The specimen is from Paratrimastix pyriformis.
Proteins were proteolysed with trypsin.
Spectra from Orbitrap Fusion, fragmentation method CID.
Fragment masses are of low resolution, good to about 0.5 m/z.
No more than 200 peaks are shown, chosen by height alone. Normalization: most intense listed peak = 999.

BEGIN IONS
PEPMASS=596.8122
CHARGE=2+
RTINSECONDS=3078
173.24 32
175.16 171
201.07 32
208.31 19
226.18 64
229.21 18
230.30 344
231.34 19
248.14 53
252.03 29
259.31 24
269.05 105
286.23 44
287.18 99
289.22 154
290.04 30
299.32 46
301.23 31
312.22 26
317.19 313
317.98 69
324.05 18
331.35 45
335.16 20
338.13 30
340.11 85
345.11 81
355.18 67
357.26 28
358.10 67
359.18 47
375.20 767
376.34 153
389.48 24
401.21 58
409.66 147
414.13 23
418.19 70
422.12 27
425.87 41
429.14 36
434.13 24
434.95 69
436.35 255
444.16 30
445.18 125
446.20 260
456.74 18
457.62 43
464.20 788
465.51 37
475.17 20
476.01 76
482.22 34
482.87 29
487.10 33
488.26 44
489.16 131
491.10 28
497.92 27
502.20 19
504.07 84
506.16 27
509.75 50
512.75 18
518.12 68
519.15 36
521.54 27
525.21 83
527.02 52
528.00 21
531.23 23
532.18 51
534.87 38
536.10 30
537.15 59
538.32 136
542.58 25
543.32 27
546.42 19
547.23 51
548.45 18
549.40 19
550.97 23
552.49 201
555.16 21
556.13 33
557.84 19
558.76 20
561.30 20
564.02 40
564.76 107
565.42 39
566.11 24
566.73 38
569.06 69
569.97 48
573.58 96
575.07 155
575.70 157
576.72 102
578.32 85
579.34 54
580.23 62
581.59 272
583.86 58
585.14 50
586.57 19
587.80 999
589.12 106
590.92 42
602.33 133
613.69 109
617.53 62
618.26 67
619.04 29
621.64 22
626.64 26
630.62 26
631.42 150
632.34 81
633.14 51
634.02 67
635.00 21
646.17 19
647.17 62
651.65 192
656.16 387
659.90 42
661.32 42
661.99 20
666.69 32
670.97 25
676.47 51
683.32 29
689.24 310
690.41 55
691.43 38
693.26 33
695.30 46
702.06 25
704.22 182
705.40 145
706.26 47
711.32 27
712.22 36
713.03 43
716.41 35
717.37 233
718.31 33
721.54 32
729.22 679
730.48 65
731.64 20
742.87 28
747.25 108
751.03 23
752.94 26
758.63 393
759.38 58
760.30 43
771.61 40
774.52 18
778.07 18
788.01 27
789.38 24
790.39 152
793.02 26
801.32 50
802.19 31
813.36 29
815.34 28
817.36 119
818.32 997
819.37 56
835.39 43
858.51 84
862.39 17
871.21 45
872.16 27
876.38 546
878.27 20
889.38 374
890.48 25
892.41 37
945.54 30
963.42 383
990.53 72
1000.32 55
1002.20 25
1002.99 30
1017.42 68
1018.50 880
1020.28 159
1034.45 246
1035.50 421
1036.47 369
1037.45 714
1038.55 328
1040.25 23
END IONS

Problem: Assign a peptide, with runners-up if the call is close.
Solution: [TMT6plex]-SFPQEAER
Confidence in the match: near certain

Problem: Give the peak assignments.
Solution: 175.16 (y1), 289.22 (a1), 317.19 (b1), 375.20 (y3), 376.34 (y3 13C), 436.35 (a2), 446.20 (b2-H2O), 464.20 (b2), 504.07 (y4), 561.30 (b3), 587.80 (prec-H2O++), 689.24 (b4), 690.41 (b4 13C), 729.22 (y6), 818.32 (b5), 819.37 (b5 13C), 876.38 (y7), 889.38 (b6), 890.48 (b6 13C), 1018.50 (b7)